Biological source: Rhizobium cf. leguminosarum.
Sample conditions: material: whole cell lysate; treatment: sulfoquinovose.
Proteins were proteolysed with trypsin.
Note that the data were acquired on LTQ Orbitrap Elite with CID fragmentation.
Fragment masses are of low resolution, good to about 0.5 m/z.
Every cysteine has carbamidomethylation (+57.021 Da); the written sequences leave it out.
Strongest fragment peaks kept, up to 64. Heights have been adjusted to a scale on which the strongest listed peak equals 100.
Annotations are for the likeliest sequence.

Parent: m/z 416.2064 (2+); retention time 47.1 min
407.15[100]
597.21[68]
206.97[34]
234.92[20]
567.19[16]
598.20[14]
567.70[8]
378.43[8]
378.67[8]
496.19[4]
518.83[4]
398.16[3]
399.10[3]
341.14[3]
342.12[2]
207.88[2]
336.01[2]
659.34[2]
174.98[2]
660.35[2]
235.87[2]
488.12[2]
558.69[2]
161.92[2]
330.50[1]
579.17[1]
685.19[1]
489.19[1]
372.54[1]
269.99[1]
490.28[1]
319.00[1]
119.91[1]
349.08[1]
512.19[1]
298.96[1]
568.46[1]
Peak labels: a_2 at 206.97 | b_2 at 234.92 | b_3 at 336.01 | prec-H2O++ at 407.15 | y_4 at 496.19 | y_5 at 597.21 | y_5 isotope at 598.20
Best hit: SFTFAMK [0.98]
Elemental formula: C39H58N8O10S; Calculated mass: 830.3997 Da; Precursor error: -1.7 ppm; Intensity explained: 74%; Source protein: Large ribosomal subunit protein uL11 (rplK, B5ZYS3); Precursor neutral mass: 830.398 Da; Order not shown by the fragments: S1-F2, F4-K7